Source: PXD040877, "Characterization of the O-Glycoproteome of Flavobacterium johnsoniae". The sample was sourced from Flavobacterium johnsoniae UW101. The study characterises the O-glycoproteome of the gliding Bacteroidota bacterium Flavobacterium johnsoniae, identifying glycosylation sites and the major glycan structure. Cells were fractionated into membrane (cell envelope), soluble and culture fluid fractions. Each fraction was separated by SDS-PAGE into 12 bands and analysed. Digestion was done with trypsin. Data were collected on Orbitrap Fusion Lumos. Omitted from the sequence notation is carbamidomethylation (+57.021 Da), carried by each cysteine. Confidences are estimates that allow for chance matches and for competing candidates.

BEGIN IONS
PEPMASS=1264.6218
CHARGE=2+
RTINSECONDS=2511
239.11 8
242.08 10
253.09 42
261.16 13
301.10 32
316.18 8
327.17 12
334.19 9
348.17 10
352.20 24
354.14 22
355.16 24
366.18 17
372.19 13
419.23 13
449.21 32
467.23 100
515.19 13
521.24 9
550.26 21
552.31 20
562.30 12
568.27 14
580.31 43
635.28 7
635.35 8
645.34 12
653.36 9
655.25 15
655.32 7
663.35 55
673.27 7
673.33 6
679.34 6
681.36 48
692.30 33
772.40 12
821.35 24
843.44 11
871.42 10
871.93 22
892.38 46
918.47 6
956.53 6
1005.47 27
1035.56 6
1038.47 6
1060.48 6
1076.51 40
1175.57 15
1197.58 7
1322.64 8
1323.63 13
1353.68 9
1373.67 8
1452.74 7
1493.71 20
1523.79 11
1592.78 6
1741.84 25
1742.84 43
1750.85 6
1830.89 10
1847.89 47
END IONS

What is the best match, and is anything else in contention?
LTHDLTPGTVGNFVALAEGNMENK (0.99)

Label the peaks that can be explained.
239.11 internal TH; 253.09 internal HD; 261.16 y2; 334.19 b3-H2O; 352.20 b3; 354.14 internal THD; 366.18 internal HDL; 372.19 y3-H2O; 449.21 b4-H2O; 467.23 b4; 521.24 y4; 552.31 a5; 562.30 b5-H2O; 580.31 b5; 635.28 y5; 653.36 a6; 663.35 b6-H2O; 681.36 b6; 692.30 y6; 821.35 y7; 892.38 y8; 918.47 b9-H2O; 1005.47 y9; 1035.56 b10; 1076.51 y10; 1175.57 y11; 1322.64 y12; 1353.68 b13; 1452.74 b14; 1493.71 y14; 1523.79 b15; 1592.78 y15; 1750.85 y17; 1830.89 y18-NH3; 1847.89 y18

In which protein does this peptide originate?
Peptidyl-prolyl cis-trans isomerase (Fjoh_2191, A5FHU6), residues 20 to 43.

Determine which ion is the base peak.
What appears at m/z 467.23 is b4, namely the first 4 residues (LTHD), charge 1+.

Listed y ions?
y2, y4, y5, y6, y7, y8, y9, y10, y11, y12, y14, y15, y17 and y18.

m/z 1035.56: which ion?
m/z 1035.56, ion b10, the first 10 residues (LTHDLTPGTV), charge 1+.